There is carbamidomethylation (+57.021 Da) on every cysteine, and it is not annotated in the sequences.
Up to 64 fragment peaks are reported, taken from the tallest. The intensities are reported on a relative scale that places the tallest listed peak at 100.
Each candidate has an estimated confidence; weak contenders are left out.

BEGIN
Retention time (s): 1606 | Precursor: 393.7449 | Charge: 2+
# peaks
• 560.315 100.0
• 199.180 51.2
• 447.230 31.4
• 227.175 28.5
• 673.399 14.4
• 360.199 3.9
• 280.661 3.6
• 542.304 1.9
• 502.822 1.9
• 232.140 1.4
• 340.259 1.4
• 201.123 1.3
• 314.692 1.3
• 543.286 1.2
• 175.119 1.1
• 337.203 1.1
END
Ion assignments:
mz,ion
175.119,y1+ +R
232.140,y2+ +G
360.199,y3+ +Q
447.230,y4+ +S
560.315,y5+ +L
280.661,y5++
673.399,y6+ +L
337.203,y6++
227.175,b2+ +LL
340.259,b3+ +L
542.304,y5-H2O+
543.286,y5-NH3+
199.180,a2+
201.123,internal LS
Rank 1: LLLSQGR
Chance of being right: 99%
Other possibilities: none
Chemical formula: C34H63N11O10
Precursor error: -0.9 ppm
Matched intensity: 99%
Bond coverage: 6 of 6

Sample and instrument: Recorded for this sample: run type: standard. Fragmentation type: HCD. The peptides are synthetic standards.